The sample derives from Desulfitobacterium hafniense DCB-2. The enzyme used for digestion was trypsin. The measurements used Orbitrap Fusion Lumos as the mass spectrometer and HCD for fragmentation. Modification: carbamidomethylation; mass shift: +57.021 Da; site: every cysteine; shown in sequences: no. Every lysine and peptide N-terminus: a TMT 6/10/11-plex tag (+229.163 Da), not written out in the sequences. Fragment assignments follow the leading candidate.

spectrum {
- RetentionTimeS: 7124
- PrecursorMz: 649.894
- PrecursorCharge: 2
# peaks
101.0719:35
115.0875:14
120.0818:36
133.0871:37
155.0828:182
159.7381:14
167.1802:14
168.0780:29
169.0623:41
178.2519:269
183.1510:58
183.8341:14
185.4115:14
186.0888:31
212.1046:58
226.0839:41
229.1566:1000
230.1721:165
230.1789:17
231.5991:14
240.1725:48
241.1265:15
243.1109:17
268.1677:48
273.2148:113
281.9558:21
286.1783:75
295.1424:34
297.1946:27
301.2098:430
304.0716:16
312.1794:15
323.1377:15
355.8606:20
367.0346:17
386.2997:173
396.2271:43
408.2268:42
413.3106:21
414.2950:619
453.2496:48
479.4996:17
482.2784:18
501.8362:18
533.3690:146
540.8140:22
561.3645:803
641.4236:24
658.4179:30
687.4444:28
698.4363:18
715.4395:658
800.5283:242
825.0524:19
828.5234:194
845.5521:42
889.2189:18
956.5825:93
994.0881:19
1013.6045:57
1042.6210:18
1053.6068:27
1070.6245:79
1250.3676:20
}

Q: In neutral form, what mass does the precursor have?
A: That works out to 1297.773 Da: (m/z − 1.00728) × 2.

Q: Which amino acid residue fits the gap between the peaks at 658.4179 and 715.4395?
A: Spacing 57.0216 -> glycine (G), residue mass 57.0215.

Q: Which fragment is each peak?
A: 229.1566 [y2], 286.1783 [y3], 301.2098 [b1], 414.2950 [b2], 561.3645 [b3], 658.4179 [b4], 715.4395 [b5], 828.5234 [b6], 956.5825 [b7], 1013.6045 [b8], 1070.6245 [b9], 268.1677 [y3-H2O], 1053.6068 [b9-NH3], 273.2148 [a1], 386.2997 [a2], 533.3690 [a3], 687.4444 [a5], 800.5283 [a6], 155.0828 [int PG], 186.0888 [int QG], 212.1046 [int GGP], 243.1109 [int QGG], 396.2271 [int PGIQ], 453.2496 [int PGIQG], 101.0719 [imm Q], 120.0818 [imm F], 230.1721 [tag ion]

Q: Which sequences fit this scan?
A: AIFPGIQGGPL (confidence 99%)

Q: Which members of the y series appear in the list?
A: y2 and y3.

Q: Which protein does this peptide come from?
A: Serine hydroxymethyltransferase (glyA, B8FZ69), residues 253 to 263.

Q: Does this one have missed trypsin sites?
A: Zero missed sites.

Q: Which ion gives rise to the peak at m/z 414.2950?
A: The peak at m/z 414.2950 is assigned to b2, which represents the first 2 residues (AI), charge 1+.